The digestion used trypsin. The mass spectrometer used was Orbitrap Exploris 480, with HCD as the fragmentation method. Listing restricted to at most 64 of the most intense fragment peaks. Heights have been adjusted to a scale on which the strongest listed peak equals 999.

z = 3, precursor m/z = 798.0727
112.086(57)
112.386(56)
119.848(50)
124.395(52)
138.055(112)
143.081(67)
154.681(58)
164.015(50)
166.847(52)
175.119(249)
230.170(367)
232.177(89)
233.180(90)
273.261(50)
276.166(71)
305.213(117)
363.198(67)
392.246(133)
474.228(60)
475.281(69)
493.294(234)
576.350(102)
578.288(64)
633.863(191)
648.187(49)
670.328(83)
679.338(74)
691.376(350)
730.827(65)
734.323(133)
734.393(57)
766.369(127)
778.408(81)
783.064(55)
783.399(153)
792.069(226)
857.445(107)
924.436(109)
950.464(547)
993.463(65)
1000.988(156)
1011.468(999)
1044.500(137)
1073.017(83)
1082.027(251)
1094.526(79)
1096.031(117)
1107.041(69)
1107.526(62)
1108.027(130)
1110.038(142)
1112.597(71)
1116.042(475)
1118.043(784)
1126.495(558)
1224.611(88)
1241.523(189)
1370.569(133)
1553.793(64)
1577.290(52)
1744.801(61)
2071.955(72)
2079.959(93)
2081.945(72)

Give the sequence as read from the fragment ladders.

Since the precursor at m/z 798.0727 has charge 3+, its neutral mass is 2391.196 Da.

The y ladder begins at 19.018 (water plus a proton) and is read from the C-terminus:
y1 175.119: +156.101 = R
y2 276.166: +101.047 = T
y3 363.198: +87.032 = S
y5 578.288: +215.090 = perhaps N + T, or Q + S (order unknown)
y6 679.338: +101.050 = T
y7 766.369: +87.031 = S
y9 924.436: +158.067 = perhaps A + S, or G + T (order unknown)
y10 1011.468: +87.032 = S
y11 1126.495: +115.027 = D
y12 1241.523: +115.028 = D
y13 1370.569: +129.046 = E
Difference between MH+ and the last y ion: 1021.63 = an open gap

Start at 1.007 (a proton) and follow the b series from the N-terminus:
b1 392.246: +391.239 = S with the terminal +304.21
b2 493.294: +101.048 = T

Across the two ladders, b 493.294 to the complement of y 1370.569: 529.35 = perhaps K(+304.21) + P (order unknown)

Combined: (+304.21)-ST{529.35}EDDS{158.067}ST{215.090}STR. These steps give only the mass of each gap.

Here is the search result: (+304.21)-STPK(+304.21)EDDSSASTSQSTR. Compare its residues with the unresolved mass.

529.35: PK(+304.21), 529.355 by calculation
158.067: SA, 158.069 by calculation
215.090: SQ, 215.091 by calculation
Total: 2391.201 Da calculated, 2391.196 Da from the precursor.

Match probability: 0.99
Annotation: 112.086 = R-NH3 immonium | 175.119 = y1 | 276.166 = y2 | 305.213 = cleaved tag | 363.198 = y3 | 392.246 = b1 | 474.228 = y4-NH3 | 475.281 = b2-H2O | 493.294 = b2 | 576.350 = b5 2+ | 578.288 = y5 | 633.863 = b6 2+ | 679.338 = y6 | 691.376 = b7 2+ | 766.369 = y7 | 778.408 = b9 2+ | 792.069 = precursor-H2O 3+ | 857.445 = b11 2+ | 924.436 = y9 | 950.464 = y15 2+ | 993.463 = y10-H2O | 1000.988 = y16 2+ | 1011.468 = y10 | 1126.495 = y11 | 1241.523 = y12 | 1370.569 = y13